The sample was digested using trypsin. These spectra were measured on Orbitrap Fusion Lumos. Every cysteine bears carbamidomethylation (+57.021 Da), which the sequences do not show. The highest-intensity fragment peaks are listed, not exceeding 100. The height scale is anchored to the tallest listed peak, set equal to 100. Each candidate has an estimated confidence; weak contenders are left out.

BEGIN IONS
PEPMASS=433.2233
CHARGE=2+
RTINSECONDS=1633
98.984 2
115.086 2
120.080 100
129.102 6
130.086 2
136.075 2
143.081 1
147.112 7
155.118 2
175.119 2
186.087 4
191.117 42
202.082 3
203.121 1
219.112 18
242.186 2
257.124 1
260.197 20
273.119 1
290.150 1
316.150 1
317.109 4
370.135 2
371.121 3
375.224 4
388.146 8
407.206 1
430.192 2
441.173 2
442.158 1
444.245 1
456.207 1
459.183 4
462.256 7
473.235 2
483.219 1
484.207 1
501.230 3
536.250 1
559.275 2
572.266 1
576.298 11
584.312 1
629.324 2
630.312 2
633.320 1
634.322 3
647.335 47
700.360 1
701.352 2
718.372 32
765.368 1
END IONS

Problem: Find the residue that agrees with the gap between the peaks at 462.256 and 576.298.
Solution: The difference is 114.042, which corresponds to asparagine (N), residue mass 114.043.

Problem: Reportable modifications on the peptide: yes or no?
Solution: The answer is no.

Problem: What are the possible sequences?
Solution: FAANSDLK
Match probability: 99%

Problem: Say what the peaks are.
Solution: immonium F 120.080, y6 647.335, a2 191.117, y7 718.372, y2 260.197, b2 219.112, y5 576.298, internal-ANSD 388.146, y1 147.112, y4 462.256, y1-H2O 129.102, internal-AN 186.087, y3 375.224, internal-NSD 317.109, internal-NS 202.082, y5-NH3 559.275, y1-NH3 130.086, y6-NH3 630.312, y2-H2O 242.186, y6-H2O 629.324, y7-NH3 701.352, internal-NSDL 430.192, internal-AA-CO 115.086, b3 290.150, y7-H2O 700.360, y4-H2O 444.245, internal-AA 143.081, internal-AAN 257.124, internal-ANS 273.119, internal-SDL 316.150